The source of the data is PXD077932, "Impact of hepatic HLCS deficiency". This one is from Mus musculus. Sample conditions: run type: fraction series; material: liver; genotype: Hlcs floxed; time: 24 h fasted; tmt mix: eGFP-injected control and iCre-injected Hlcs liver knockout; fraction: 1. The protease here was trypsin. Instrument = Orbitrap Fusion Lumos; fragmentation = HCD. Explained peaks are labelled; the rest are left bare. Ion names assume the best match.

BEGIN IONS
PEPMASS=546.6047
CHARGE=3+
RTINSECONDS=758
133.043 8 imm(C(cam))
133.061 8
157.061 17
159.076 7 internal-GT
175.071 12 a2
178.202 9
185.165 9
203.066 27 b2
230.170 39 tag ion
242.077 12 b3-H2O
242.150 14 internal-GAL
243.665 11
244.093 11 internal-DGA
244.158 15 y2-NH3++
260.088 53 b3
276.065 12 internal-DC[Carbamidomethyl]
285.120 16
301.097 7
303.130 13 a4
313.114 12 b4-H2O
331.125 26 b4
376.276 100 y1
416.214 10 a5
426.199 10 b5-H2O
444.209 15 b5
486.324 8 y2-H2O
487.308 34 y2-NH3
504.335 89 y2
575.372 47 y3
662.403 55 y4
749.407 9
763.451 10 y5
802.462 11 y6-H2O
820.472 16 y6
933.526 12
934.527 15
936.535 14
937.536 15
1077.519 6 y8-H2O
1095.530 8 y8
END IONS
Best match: SDGALVDC[Carbamidomethyl]GTSAQK[TMT6plex] (near certain)
Formula: C63[13C]4H113N18[15N]O26S; Calculated monoisotopic mass: 1636.7929 Da; Matched intensity: 83%; Bond coverage: 11 of 13; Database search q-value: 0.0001; Protein's organism: Mus musculus; Precursor neutral mass: 1636.792 Da